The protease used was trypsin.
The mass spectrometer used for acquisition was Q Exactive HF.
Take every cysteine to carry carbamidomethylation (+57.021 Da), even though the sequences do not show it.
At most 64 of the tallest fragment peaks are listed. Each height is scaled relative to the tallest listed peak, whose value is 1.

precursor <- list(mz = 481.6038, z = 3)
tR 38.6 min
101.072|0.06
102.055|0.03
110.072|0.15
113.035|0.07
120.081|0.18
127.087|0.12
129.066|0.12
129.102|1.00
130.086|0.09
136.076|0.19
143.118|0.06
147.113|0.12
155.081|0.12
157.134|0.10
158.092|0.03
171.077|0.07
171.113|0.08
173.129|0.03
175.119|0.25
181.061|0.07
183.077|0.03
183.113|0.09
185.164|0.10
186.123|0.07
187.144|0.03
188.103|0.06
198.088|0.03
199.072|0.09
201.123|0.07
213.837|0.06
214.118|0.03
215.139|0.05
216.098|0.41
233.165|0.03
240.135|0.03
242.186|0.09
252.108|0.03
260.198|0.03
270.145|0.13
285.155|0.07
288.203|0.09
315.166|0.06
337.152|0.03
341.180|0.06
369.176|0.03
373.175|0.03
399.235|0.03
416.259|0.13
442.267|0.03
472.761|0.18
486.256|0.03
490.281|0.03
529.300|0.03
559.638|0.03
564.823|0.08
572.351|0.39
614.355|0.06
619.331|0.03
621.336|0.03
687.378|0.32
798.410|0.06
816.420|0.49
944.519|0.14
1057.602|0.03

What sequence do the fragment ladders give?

The 3+ precursor at m/z 481.6038 corresponds to a neutral mass of 1441.790 Da.

y series, reading in from the C-terminus, initial value water plus a proton (19.018):
y1 175.119: +156.101 = R
y2 288.203: +113.084 = L/I
y3 416.259: +128.056 = Q
y? 572.351: +156.092 = a gap that may be R, or G + V (this step gives no order)
y? 687.378: +115.027 = tentatively D
y? 816.420: +129.042 = E
y? 944.519: +128.099 = K
y? 1057.602: +113.083 = L/I
Mass difference, last y ion to MH+: 385.19 = a gap (residues unknown)

b series | from N-terminus | start H+ (1.007):
b2 216.098: +215.091 = a gap that may be N + T, or Q + S (this step gives no order)
b3 315.166: +99.068 = V

Joining the ladders at b 315.166 and y 1057.602: 71.04 = A

These singly charged ions give only part of the sequence: [215.091]VALKE[115.027][156.092]QLR. Read L as L or I.

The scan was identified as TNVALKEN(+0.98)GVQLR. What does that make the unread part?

215.091 Da is TN, whose residues add up to 215.091.
115.027 Da is N(+0.98), whose residues add up to 115.027.
156.092 Da is GV, whose residues add up to 156.090.
Peptide mass: 1441.789 Da (calculated).

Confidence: 0.99
Peaks accounted for: 101.072: imm Q; 102.055: imm E; 143.118: int(VA-28); 158.092: y1-17; 171.113: int(VA); 175.119: y1; 186.123: int(NV-28); 188.103: a2; 198.088: b2-18; 199.072: b2-17; 214.118: int(NV); 216.098: b2; 242.186: int(LK); 285.155: int(NVA); 288.203: y2; 315.166: b3; 369.176: b4-17; 399.235: y3-17; 416.259: y3; 442.267: int(ALKE); 472.761: y8^2+; 486.256: int(LKEN(+0.98)); 529.300: y9^2+; 564.823: y10^2+; 572.351: y5; 614.355: y11^2+; 687.378: y6; 798.410: y7-18; 816.420: y7; 944.519: y8; 1057.602: y9